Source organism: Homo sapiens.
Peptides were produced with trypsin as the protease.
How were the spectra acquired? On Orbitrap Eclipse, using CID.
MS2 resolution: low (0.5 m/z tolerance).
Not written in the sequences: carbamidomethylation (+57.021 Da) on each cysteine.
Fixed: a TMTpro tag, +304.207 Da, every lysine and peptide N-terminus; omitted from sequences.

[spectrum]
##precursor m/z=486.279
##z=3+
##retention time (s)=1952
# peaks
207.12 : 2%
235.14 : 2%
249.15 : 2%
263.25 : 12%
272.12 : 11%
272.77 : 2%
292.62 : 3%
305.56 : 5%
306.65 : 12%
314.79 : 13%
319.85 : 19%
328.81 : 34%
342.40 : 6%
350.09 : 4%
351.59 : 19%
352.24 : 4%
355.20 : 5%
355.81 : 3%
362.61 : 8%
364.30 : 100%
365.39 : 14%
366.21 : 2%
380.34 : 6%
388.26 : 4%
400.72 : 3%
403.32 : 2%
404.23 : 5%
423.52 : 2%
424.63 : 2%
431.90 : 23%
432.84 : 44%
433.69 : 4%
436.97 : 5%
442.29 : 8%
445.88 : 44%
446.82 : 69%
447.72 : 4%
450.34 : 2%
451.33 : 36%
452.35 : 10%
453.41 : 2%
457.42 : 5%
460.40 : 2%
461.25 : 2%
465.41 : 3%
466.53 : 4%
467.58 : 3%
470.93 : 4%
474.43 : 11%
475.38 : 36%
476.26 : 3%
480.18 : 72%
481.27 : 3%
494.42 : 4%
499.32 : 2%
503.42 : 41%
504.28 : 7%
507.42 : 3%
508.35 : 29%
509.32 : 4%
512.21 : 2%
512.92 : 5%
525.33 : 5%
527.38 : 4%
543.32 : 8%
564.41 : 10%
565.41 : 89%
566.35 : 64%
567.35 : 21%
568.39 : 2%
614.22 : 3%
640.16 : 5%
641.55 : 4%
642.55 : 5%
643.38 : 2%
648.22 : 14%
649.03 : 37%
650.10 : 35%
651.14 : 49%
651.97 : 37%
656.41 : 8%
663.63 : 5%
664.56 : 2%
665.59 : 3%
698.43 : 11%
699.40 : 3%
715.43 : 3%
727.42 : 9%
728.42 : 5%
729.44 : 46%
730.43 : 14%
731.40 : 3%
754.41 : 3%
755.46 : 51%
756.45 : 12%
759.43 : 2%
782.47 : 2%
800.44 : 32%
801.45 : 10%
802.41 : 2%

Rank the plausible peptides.
VYMGHGGK (99%)

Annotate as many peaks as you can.
351.59 y4++; 404.23 b1+; 445.88 y6++; 446.82 b5++; 451.33 y1+; 452.35 y1+ isotope; 475.38 b6++; 508.35 y2+; 509.32 y2+ isotope; 565.41 y3+; 698.43 b3+; 699.40 b3+ isotope; 755.46 b4+; 756.45 b4+ isotope; 759.43 y5+

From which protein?
Cytosolic non-specific dipeptidase (CNDP2, Q96KP4), residues 376 to 383.

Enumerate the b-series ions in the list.
b1, b3, b4, b5 and b6.